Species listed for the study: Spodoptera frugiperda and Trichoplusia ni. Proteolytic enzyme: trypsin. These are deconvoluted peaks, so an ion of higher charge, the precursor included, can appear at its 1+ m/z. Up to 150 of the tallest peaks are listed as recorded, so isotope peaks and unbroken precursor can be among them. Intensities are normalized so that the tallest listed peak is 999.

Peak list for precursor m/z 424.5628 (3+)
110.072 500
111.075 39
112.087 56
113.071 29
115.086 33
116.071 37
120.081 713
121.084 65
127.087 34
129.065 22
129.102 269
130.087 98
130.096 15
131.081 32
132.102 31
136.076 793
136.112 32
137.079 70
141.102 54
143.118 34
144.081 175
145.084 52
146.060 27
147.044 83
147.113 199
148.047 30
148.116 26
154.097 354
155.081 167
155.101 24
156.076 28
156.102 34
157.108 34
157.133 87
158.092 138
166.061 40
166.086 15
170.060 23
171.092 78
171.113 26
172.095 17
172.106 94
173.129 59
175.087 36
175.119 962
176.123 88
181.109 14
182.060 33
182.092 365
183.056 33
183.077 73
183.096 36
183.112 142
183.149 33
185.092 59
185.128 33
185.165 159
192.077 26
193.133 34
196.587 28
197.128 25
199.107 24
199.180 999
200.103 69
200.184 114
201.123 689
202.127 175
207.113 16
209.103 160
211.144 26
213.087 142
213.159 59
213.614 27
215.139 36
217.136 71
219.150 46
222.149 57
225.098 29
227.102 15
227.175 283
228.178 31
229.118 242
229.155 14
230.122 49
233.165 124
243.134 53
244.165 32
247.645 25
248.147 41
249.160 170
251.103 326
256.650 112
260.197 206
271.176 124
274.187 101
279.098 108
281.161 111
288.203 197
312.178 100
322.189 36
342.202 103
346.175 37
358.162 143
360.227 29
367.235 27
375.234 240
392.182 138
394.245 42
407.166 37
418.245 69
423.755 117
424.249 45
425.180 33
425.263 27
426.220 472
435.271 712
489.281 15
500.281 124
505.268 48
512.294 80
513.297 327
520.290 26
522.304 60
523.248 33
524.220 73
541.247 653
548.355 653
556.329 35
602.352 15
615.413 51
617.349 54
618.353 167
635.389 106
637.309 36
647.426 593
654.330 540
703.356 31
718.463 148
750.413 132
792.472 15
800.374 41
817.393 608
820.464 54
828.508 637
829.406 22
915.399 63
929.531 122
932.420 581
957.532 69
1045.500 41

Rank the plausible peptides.
  ILLDYIDNHR (prob. 0.99)

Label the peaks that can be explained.
110.072 H immonium
111.075 H immonium isotope
112.087 R-NH3 immonium
136.076 Y immonium
137.079 Y immonium isotope
157.108 y1-H2O
158.092 y1-NH3
175.119 y1
176.123 y1 isotope
199.180 a2
200.184 a2 isotope
213.614 y3 2+
227.175 b2
228.178 b2 isotope
312.178 y2
342.202 int. LLD
392.182 int. LDY
426.220 y3
505.268 int. LLDY
524.220 y4-NH3
541.247 y4
618.353 b5
637.309 y5-NH3
654.330 y5
800.374 y6-NH3
817.393 y6
915.399 y7-NH3
932.420 y7
1045.500 y8

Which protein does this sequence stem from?
mRNA-capping enzyme (LOC118281851, A0A2H1VYM1, Spodoptera frugiperda), residues 563 to 572.

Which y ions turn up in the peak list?
y1, y2, y3, y4, y5, y6, y7 and y8.

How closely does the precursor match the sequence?
The calculated m/z is 424.5629, so the error is -0.3 ppm.